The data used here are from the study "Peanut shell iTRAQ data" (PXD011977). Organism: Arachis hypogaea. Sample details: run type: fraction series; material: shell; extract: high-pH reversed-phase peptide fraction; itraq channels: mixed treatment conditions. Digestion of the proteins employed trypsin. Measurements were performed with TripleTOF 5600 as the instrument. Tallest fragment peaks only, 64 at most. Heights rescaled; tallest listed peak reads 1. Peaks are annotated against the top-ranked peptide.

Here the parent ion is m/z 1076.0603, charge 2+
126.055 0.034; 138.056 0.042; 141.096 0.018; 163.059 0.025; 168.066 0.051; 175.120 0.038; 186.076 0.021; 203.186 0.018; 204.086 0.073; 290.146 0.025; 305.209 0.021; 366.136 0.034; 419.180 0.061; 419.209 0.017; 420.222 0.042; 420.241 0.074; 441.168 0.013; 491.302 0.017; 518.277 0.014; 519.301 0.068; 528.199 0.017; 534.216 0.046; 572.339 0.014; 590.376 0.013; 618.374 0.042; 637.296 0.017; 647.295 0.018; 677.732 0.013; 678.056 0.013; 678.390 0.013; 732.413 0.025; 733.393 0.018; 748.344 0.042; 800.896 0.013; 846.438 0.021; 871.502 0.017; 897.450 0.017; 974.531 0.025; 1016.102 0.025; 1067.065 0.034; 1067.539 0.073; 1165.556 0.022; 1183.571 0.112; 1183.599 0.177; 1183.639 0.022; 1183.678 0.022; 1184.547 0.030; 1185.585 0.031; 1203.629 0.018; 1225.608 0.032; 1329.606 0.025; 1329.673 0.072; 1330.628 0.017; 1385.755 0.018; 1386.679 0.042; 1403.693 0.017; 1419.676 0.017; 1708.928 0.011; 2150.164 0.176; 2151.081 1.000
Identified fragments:
mz,ion
175.120,y1 +R
290.146,y2 +D
534.216,y4 +DE
647.295,y5 +I
748.344,y6 +T
1419.676,y12
420.241,b1 +[iTRAQ8plex]-D
519.301,b2 +V
618.374,b3 +V
732.413,b4 +N
974.531,b6 +NQ
1203.629,b8 +QT
1385.755,b10-H2O
590.376,a3
1067.539,parent-NH3 2+
2151.081,parent
Peptide matches:
* [iTRAQ8plex]-DVVNNQQTSLTIDEDR (99%)
PTMs: an iTRAQ 8-plex tag on the N-terminus; Monoisotopic mass: 2150.0758 Da; Protein: HECT-type E3 ubiquitin transferase (Ahy_A07g036625, A0A445CGK8); Residues: 1525-1540; Residues whose order the peaks leave open: N5-Q6, Q7-T8, S9-L10, D13-E14